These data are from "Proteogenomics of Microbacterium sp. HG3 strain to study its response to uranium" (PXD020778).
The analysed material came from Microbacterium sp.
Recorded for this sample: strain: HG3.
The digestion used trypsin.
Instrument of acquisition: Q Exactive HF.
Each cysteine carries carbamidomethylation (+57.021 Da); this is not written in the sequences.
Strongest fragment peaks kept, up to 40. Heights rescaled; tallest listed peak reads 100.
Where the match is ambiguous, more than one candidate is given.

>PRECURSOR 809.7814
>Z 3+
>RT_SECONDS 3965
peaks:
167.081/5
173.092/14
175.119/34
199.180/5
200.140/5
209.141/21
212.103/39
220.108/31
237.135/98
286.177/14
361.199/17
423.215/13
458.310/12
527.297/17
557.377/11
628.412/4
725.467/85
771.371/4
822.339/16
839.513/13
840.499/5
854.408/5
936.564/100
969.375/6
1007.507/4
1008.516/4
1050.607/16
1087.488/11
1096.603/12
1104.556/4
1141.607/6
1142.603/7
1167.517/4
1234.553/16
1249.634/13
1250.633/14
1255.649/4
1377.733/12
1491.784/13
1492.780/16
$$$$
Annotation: y1 +R 175.119 | y4 +ALV 458.310 | y5 +V 557.377 | y6 +A 628.412 | y7 +P 725.467 | y8 +N 839.513 | y9 +P 936.564 | y10 +N 1050.607 | b2 +VH 237.135 | b3 +W 423.215 | b8 1007.507 | b10 +LE 1249.634 | b11 +K 1377.733 | b12 +N 1491.784 | a2 209.141 | int(NP) 212.103 | b8 13C 1008.516 | b10 13C 1250.633 | b12 13C 1492.780
Sequences that fit:
#1 VHWDLRAELEKNPNPAVALVR: confident, 99%
PTMs: none
Chemical formula: C109H175N33O30
Theoretical neutral mass: 2426.3183 Da
Precursor mass error: +1.7 ppm
Share of listed intensity explained: 72%
Order not fixed by the main ion series: V1-H2, D4-E8, L9-E10, A18-V20